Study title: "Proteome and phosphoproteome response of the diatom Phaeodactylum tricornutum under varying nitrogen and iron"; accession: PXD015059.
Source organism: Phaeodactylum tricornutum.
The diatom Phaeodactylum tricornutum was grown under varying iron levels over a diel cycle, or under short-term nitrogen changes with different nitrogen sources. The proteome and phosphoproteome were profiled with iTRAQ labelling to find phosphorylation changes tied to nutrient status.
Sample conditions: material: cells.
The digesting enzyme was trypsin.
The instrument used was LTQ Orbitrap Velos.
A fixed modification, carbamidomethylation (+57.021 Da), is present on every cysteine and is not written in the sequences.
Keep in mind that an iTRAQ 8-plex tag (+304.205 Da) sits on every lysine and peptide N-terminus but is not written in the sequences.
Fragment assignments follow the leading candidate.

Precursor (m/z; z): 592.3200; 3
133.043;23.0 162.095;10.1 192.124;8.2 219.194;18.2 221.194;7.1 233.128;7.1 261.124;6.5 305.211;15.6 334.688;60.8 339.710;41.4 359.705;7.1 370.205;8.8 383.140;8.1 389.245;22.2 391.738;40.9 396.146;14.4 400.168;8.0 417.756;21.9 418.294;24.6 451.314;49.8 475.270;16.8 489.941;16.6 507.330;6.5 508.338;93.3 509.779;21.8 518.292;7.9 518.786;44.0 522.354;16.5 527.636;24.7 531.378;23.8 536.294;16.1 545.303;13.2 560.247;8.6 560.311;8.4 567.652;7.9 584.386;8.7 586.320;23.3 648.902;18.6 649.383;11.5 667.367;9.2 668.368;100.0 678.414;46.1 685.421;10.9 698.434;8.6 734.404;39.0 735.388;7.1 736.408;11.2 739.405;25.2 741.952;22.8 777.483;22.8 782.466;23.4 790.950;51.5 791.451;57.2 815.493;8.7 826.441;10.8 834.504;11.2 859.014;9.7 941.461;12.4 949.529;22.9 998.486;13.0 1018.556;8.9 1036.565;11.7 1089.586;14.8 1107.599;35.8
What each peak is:
| m/z | ion |
|---|---|
| 668.368 | y3 |
| 508.338 | y2 |
| 334.688 | y3²⁺ |
| 451.314 | y1 |
| 678.414 | b3 |
| 1107.599 | b8 |
| 739.405 | y4 |
| 418.294 | b1 |
| 531.378 | b2 |
| 586.320 | precursor-H2O³⁺ |
| 133.043 | immonium C(cam) |
| 949.529 | b6 |
| 777.483 | b4 |
| 305.211 | intact tag |
| 1089.586 | b8-H2O |
| 998.486 | y7 |
| 941.461 | y6 |
| 1036.565 | b7 |
| 834.504 | b5 |
| 826.441 | y5 |
| 1018.556 | b7-H2O |
| 370.205 | y4²⁺ |
| 261.124 | int LM(+15.99) |
What it could be:
* LLM(+15.99)VGDSACGK, 90%
Modified residues: oxidation on M3; Formula: C61[13C]14H131N19[15N]2O23S2; Monoisotopic mass: 1773.9579 Da; Precursor error: -11.1 ppm; Intensity explained: 48%; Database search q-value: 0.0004; Species: Phaeodactylum tricornutum; Precursor neutral mass: 1773.938 Da